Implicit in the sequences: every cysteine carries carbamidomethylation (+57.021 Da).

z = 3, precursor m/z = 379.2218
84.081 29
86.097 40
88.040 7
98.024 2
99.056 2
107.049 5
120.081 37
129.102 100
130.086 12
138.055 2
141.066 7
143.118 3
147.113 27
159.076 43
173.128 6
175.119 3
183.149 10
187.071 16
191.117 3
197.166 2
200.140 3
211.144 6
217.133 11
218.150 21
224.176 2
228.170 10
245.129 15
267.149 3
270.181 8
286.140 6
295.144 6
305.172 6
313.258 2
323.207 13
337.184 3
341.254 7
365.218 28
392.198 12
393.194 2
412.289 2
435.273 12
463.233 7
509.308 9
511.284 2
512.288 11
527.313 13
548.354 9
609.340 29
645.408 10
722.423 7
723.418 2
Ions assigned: {"147.113": "y1", "218.150": "y2", "365.218": "y3", "512.288": "y4", "609.340": "y5", "305.172": "y5++", "722.423": "y6", "187.071": "b2", "286.140": "b3", "527.313": "b5", "129.102": "y1-H2O", "130.086": "y1-NH3", "200.140": "y2-H2O", "509.308": "b5-H2O", "88.040": "a1", "159.076": "a2", "183.149": "int IP-CO", "211.144": "int IP", "217.133": "int PF-CO", "228.170": "int VK", "245.129": "int PF", "267.149": "int FF-CO", "295.144": "int FF", "341.254": "int VKI", "392.198": "int PFF", "412.289": "int AVKI", "463.233": "int PFFA", "84.081": "Imm-K-NH3", "86.097": "Imm-L/I", "120.081": "Imm-F"}
Candidates, best first:
* DAVKIPFFAK	99%
PTMs: none; Mass error: -0.1 ppm; Share of listed intensity explained: 84%; Cleavages seen: 8 of 9; Source protein: Dihydropyrimidine dehydrogenase [NADP(+)] (DPMN_064055, A0A9D4CCY5); Residues whose order the peaks leave open: D1-A2

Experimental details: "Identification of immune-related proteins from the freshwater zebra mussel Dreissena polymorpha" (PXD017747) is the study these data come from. The sample analysed here came from Dreissena polymorpha. Digestion was done with trypsin. Analysis was carried out on Q Exactive HF.